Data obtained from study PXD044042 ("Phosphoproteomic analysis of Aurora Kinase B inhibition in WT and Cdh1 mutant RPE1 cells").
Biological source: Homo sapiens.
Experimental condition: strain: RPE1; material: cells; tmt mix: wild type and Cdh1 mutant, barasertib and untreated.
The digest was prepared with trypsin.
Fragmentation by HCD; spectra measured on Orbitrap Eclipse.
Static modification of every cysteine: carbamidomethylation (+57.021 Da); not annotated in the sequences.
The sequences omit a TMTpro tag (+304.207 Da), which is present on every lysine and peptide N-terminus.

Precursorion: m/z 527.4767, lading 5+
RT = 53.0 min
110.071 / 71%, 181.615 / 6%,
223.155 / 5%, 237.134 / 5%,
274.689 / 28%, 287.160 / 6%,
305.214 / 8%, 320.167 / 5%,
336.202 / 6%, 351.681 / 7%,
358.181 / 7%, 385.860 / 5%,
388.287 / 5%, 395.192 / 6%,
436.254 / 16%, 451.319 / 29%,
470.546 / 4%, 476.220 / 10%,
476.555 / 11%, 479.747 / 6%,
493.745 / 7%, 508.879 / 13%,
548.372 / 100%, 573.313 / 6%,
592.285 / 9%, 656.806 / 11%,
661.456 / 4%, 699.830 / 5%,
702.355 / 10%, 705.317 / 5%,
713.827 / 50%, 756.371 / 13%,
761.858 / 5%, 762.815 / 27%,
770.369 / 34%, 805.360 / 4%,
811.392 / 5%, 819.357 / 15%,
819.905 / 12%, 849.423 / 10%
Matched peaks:
- 451.319: y1
- 548.372: y2
- 274.689: y2^2
- 661.456: y3
- 436.254: b1
- 573.313: b2
- 287.160: b2^2
- 702.355: b3
- 351.681: b3^2
- 849.423: b4
- 493.745: b5^2
- 762.815: b9^2
- 508.879: b9^3
- 819.357: b10^2
- 592.285: b7-H3PO4^2
- 656.806: b8-H3PO4^2
- 713.827: b9-H3PO4^2
- 770.369: b10-H3PO4^2
- 819.905: b11-H3PO4^2
- 237.134: internal VH
- 336.202: internal VVH
- 110.071: immonium H
- 305.214: cleaved tag
Match: MHEFHS[Phospho]QENLVVHIPK
Posterior probability: 99%
Not ruled out: n/a
Modified residues: phosphorylation on S6 | Error: -0.4 ppm | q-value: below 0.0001 | Protein's organism: Homo sapiens | Observed mass: 2632.347 Da | Residues the ladder does not order: S6-N9, V11-H13